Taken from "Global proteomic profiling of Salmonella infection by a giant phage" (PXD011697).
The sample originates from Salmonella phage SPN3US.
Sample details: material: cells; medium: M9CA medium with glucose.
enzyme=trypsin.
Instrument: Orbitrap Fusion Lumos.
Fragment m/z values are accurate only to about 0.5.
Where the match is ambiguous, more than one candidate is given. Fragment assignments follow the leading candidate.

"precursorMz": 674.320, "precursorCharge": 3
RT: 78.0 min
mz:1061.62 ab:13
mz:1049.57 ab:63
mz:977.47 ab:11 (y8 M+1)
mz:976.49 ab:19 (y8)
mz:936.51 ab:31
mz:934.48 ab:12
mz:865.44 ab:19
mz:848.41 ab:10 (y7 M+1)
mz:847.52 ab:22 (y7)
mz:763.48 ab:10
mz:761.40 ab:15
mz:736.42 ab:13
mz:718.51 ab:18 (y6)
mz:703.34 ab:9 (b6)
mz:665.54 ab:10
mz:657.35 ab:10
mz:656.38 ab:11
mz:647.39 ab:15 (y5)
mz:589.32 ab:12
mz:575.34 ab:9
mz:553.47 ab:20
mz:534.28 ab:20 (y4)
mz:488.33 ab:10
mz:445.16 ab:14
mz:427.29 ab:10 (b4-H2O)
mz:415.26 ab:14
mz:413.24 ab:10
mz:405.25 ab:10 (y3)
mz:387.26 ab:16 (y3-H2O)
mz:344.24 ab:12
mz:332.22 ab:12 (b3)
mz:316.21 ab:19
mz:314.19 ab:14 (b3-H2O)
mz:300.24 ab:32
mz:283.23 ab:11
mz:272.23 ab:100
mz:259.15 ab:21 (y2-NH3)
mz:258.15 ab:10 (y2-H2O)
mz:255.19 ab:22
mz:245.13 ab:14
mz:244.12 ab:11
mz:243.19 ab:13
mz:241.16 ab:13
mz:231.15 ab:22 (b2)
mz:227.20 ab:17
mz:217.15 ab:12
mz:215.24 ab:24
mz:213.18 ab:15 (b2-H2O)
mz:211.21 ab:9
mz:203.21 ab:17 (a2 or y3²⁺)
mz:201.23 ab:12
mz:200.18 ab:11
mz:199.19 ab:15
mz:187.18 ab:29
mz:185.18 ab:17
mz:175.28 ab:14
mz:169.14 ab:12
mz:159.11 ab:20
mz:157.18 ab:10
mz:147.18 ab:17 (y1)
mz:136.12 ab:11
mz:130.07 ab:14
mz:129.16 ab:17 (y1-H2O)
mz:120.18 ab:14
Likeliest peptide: TETLEEQTLEEAIEEEK - very high, 99%
Mods: none
Molecular formula: C84H137N19O38
Matched intensity: 28%
Cleavages seen: 10 of 16
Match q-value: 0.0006
Precursor neutral mass: 2019.938 Da
Order not shown by the fragments: T1-E2, L4-E6, Q7-L9